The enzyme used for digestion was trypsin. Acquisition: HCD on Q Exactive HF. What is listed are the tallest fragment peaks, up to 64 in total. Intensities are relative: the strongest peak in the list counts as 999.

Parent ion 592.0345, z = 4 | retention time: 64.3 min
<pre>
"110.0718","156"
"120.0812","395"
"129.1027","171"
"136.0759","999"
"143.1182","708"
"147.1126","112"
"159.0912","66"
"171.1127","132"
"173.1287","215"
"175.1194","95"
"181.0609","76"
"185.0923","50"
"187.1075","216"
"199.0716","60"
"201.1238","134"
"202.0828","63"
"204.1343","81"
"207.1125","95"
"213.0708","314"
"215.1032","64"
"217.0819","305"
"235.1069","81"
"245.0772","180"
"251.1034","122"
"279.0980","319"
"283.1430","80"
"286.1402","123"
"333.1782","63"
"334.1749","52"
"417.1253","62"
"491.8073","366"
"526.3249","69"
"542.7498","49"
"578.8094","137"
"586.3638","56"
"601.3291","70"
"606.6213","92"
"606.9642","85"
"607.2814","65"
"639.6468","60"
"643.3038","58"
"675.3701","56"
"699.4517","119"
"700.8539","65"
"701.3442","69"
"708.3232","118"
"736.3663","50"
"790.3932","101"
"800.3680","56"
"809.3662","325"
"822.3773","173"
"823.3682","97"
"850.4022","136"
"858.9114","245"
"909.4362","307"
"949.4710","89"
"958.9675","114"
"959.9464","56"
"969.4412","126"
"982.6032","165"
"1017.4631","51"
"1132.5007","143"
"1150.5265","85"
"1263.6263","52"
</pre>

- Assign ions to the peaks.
  y1 147.1126
y2 204.1343
y3 333.1782
y6 675.3701
y7 790.3932
y10 1150.5265
y11 1263.6263
y12++ 700.8539
y14++ 809.3662
y15++ 858.9114
y16++ 909.4362
y16+++ 606.6213
y17++ 958.9675
y17+++ 639.6468
b2 171.1127
b3 334.1749
y1-H2O 129.1027
y2-NH3 187.1075
y14-H2O++ 800.3680
y15-NH3++ 850.4022
b10-H2O++ 542.7498
a2 143.1182
int. VT-CO 173.1287
int. VT 201.1238
int. DV 215.1032
int. YD-CO 251.1034
int. YD 279.0980
int. VEG 286.1402
H immonium 110.0718
Y immonium 136.0759

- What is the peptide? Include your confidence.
  GLYDVTVGC[Carbamidomethyl]HLSC[Carbamidomethyl]LDDKVEGK, probability 0.99

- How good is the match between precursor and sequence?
  Using the theoretical m/z of 592.0345, one obtains an error of 0.0 ppm.

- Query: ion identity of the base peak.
  The peak at m/z 136.0759 comes from Y immonium, that is, the immonium ion of tyrosine.

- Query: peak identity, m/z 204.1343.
  m/z 204.1343 = y2; the last 2 residues (GK), charge 1+.

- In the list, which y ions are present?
  y1, y2, y3, y6, y7, y10, y11, y12, y14, y15, y16 and y17.